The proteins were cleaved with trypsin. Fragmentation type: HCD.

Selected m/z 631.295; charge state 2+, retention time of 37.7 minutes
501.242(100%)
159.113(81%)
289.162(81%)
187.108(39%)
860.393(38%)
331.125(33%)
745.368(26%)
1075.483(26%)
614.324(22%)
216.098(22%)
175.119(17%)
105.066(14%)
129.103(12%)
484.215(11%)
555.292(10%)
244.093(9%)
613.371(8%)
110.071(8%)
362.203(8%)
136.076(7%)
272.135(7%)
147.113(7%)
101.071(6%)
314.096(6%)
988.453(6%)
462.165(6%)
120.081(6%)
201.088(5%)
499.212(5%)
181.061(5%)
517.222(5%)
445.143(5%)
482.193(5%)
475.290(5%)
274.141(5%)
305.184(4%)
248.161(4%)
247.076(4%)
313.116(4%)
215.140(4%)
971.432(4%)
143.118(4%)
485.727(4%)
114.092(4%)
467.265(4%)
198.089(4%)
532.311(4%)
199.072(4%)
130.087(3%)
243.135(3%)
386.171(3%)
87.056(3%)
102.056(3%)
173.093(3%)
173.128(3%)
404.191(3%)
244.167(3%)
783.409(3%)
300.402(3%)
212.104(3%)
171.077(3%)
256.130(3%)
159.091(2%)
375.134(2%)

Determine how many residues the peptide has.
11 amino acid residues.

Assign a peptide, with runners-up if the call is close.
{"SVSQDMIPDNR": 0.99}

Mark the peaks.
87.056 is Imm-N, 101.071 is Imm-Q, 159.113 is a2, 175.119 is y1, 187.108 is b2, 198.089 is internal SQ-H2O, 216.098 is internal SQ, 244.093 is internal QD, 247.076 is internal DM, 256.130 is b3-H2O, 272.135 is y2-NH3, 274.141 is b3, 289.162 is y2, 313.116 is internal SQD-H2O, 331.125 is internal SQD, 375.134 is internal QDM, 404.191 is y3, 462.165 is internal SQDM, 484.215 is y4-NH3, 485.727 is y8-H2O²⁺, 499.212 is b5-H2O, 501.242 is y4, 517.222 is b5, 614.324 is y5, 745.368 is y6, 860.393 is y7, 971.432 is y8-NH3, 988.453 is y8, 1075.483 is y9

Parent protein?
Transcobalamin 1 (TCN1, A0A0B4UD87, Leucoraja erinaceus), residues 234 to 244.

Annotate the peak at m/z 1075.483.
The identity of the m/z 1075.483 peak is y9: the last 9 residues (SQDMIPDNR), charge 1+.